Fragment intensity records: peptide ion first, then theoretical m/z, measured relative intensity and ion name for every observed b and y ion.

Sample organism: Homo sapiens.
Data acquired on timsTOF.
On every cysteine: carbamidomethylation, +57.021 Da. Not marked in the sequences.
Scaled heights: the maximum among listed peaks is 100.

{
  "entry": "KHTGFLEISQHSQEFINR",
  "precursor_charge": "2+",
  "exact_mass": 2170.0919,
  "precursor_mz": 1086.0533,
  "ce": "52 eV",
  "mz_array": [678.357, 893.448, 926.509, 571.299, 424.230, 684.383, 1245.597],
  "intensity_array": [100, 72, 54, 52, 46, 18, 9],
  "assignment": ["y5", "y7", "b8", "b5", "b4", "b6", "y10"]
}

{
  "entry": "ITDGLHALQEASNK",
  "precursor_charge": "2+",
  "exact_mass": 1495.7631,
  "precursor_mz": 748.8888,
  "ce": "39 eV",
  "mz_array": [708.367, 821.452, 419.225, 860.447, 949.510, 261.156, 637.330, 676.326, 789.410, 500.271, 1149.590, 1167.612, 387.187, 348.188, 1282.639, 548.267, 1236.622, 1110.590, 997.506, 1078.553],
  "intensity_array": [100, 100, 93, 92, 73, 67, 66, 64, 60, 56, 55, 54, 50, 45, 44, 44, 35, 26, 23, 22],
  "assignment": ["b7", "b8", "y4", "y8", "b9", "y2", "b6", "y6", "y7", "b5", "b11", "y11", "b4", "y3", "y12", "y5", "b12", "y10", "y9", "b10"]
}

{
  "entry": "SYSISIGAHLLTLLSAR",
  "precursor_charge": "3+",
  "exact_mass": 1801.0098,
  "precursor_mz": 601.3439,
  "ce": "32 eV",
  "mz_array": [676.406, 776.464, 576.348, 1094.668, 512.319, 773.488, 732.948, 857.996, 333.188, 547.838, 660.404, 1023.631, 559.356, 886.572, 1151.690, 632.890],
  "intensity_array": [100, 89, 80, 79, 68, 67, 64, 57, 57, 52, 47, 41, 23, 23, 20, 6],
  "assignment": ["y13 2+", "y15 2+", "y11 2+", "y10", "y9 2+", "y7", "y14 2+", "y16 2+", "y3", "y10 2+", "y6", "y9", "y5", "y8", "y11", "y12 2+"]
}

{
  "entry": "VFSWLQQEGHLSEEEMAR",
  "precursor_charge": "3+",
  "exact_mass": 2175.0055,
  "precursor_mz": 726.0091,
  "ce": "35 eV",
  "mz_array": [828.886, 965.442, 965.936, 851.356, 189.102, 1038.976, 635.282, 644.285, 764.324, 889.457, 334.176, 708.315, 551.253, 921.926, 506.239, 633.340, 964.440, 772.344, 579.764, 1158.521, 1101.499, 1287.563, 761.398],
  "intensity_array": [100, 95, 54, 51, 44, 42, 40, 39, 34, 33, 30, 27, 26, 26, 25, 23, 23, 21, 21, 14, 13, 10, 7],
  "assignment": ["y14 2+", "y16 2+", "b16 2+", "y7", "y3 2+", "y17 2+", "y5", "y11 2+", "y6", "b7", "b3", "y12 2+", "y9 2+", "y15 2+", "y4", "b5", "y8", "y13 2+", "y10 2+", "y10", "y9", "y11", "b6"]
}

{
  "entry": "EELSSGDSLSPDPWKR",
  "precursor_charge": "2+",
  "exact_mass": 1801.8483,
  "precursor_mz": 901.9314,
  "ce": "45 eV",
  "mz_array": [885.458, 586.346, 718.289, 798.426, 459.209, 998.542],
  "intensity_array": [100, 93, 91, 89, 80, 70],
  "assignment": ["y7", "y4", "b7", "y6", "b4", "y8"]
}

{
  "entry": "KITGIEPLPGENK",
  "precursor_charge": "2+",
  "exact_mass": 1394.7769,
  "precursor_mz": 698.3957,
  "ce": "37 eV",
  "mz_array": [1154.605, 447.220, 544.273, 754.409, 343.234, 852.519, 883.452, 400.255, 1053.557, 513.340, 657.357, 1006.593, 261.156, 642.382, 1267.689, 739.435, 996.536],
  "intensity_array": [100, 43, 43, 43, 39, 38, 38, 34, 33, 31, 29, 22, 21, 21, 18, 17, 11],
  "assignment": ["y11", "y4", "y5", "y7", "b3", "b8", "y8", "b4", "y10", "b5", "y6", "b10", "y2", "b6", "y12", "b7", "y9"]
}

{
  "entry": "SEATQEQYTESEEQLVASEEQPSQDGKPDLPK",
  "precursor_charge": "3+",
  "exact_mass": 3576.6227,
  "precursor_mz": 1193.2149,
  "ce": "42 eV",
  "mz_array": [784.384, 969.494, 1402.659, 389.167, 591.312, 863.418, 1033.524, 646.268, 912.952, 1531.210, 1254.512, 517.225, 997.531, 937.390, 357.250, 774.326, 1038.438, 827.900],
  "intensity_array": [100, 57, 50, 50, 50, 50, 48, 45, 45, 40, 40, 34, 33, 20, 17, 15, 8, 6],
  "assignment": ["y14 2+", "y18 2+", "y25 2+", "b4", "y11 2+", "y16 2+", "y19 2+", "b6", "y17 2+", "y27 2+", "b11", "b5", "y9", "b8", "y3", "b7", "b9", "y15 2+"]
}

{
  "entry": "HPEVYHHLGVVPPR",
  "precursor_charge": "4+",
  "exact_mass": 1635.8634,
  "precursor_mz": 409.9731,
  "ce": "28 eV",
  "mz_array": [450.709, 369.237, 369.224, 272.172, 624.383, 626.293, 463.230, 468.293, 364.162, 763.352, 535.762],
  "intensity_array": [100, 59, 55, 50, 39, 39, 35, 31, 30, 24, 23],
  "assignment": ["b7 2+", "y7 2+", "y3", "y2", "y6", "b5", "b4", "y4", "b3", "b6", "b9 2+"]
}

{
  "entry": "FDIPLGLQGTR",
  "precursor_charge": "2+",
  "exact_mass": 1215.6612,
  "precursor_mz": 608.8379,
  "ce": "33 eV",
  "mz_array": [841.489, 574.331, 631.352, 333.188, 263.103, 461.247, 744.436, 586.324, 473.239, 643.345],
  "intensity_array": [100, 86, 83, 69, 50, 43, 38, 35, 33, 25],
  "assignment": ["y8", "y5", "y6", "y3", "b2", "y4", "y7", "b5", "b4", "b6"]
}

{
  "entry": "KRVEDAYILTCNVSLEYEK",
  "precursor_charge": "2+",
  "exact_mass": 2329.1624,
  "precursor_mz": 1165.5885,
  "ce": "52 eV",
  "mz_array": [628.341, 975.526, 513.314, 862.442, 768.377, 981.489, 1242.567, 867.446, 568.261, 439.219],
  "intensity_array": [100, 73, 57, 48, 42, 38, 28, 22, 19, 12],
  "assignment": ["b5", "b8", "b4", "b7", "y6", "y8", "y10", "y7", "y4", "y3"]
}

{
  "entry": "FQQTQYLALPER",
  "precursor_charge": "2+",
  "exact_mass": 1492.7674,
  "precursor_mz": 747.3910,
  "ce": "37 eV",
  "mz_array": [585.336, 276.134, 401.214, 861.483, 980.484, 404.193, 698.420, 909.446, 514.298, 1093.568, 796.362, 175.119, 1090.589, 633.299, 1218.648, 989.541, 505.241],
  "intensity_array": [100, 88, 82, 78, 75, 61, 53, 51, 47, 44, 40, 38, 31, 29, 28, 24, 16],
  "assignment": ["y5", "b2", "y3", "y7", "b8", "b3", "y6", "b7", "y4", "b9", "b6", "y1", "y9", "b5", "y10", "y8", "b4"]
}

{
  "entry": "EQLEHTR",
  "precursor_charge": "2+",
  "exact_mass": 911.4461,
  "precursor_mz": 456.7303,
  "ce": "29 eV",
  "mz_array": [542.268, 655.352, 258.108, 783.411, 413.226],
  "intensity_array": [100, 86, 63, 37, 7],
  "assignment": ["y4", "y5", "b2", "y6", "y3"]
}